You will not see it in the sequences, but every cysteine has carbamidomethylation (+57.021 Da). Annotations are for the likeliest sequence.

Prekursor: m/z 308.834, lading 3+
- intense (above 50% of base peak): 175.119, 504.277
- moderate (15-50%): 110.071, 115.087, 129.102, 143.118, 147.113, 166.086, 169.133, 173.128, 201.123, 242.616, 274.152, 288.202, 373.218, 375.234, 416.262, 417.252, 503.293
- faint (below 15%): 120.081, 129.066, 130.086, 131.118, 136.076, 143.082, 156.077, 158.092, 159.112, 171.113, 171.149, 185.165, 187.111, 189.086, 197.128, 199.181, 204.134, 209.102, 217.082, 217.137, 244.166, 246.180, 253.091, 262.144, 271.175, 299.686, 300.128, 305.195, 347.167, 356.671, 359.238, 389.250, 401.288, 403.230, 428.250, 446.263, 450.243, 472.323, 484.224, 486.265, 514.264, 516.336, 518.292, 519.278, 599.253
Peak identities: 110.07 [imm H], 158.09 [y1-NH3], 175.12 [y1], 185.17 [a2], 242.62 [y4++], 300.13 [y5++], 347.17 [y3], 356.67 [y6++], 484.22 [y4], 599.25 [y5]
Sequences that fit:
1. VLIDHGDR (confident)
Theoretical neutral mass: 923.4825 Da | Share of listed intensity explained: 18% | Measured neutral mass: 923.480 Da | Order not shown by the fragments: V1-L2, G6-D7

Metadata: The origin of the sample is Arabidopsis thaliana. Conditions of this sample: material: anthers; time: flower stage 12-15; genotype: QQS overexpression (35S:QQS-Flag); extract: anti-FLAG immunoprecipitation. Protein digestion was performed with trypsin. Instrument: LTQ; fragmentation: HCD.